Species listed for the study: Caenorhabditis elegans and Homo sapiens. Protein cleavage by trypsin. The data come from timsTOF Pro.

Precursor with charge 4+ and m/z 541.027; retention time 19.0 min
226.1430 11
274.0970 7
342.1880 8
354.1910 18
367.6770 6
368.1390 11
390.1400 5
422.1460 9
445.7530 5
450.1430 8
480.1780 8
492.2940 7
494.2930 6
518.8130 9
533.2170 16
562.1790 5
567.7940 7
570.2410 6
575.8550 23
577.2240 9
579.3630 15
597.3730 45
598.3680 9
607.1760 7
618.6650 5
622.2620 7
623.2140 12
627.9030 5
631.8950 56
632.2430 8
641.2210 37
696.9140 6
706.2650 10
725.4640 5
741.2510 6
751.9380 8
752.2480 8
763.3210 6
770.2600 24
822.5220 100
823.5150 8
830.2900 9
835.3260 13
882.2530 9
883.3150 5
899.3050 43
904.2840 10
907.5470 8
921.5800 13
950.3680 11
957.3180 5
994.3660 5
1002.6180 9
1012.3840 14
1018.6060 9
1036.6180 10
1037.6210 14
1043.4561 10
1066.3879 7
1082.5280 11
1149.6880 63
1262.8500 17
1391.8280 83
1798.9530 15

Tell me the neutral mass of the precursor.
The expression (m/z − 1.00728) × 4 evaluates to 2160.079 Da.

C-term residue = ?
Lysine (K).

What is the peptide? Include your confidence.
1. GM[+15.9949]SADYEEILDVPKPQKPK (confidence 99%)

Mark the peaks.
597.3730 = y5; 725.4640 = y6; 822.5220 = y7; 921.5800 = y8; 1036.6180 = y9; 518.8130 = y9^2; 1149.6880 = y10; 631.8950 = y11^2; 1391.8280 = y12; 1798.9530 = y15; 641.2210 = b6; 770.2600 = b7; 899.3050 = b8; 1012.3840 = b9; 1018.6060 = y9-H2O; 751.9380 = y13-H2O^2; 577.2240 = b6-CH4SO; 623.2140 = b6-H2O; 706.2650 = b7-CH4SO; 752.2480 = b7-H2O; 994.3660 = b9-H2O; 579.3630 = int. PKPQK

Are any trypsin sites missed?
None were missed.

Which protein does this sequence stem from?
Zinc finger CCHC domain-containing protein 9 (ZCCHC9, Q8N567, Homo sapiens), residues 244 to 262.

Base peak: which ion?
What appears at m/z 822.5220 is y7, namely the last 7 residues (PKPQKPK), charge 1+.

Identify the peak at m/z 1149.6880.
It is y10 at m/z 1149.6880: the last 10 residues (LDVPKPQKPK), charge 1+.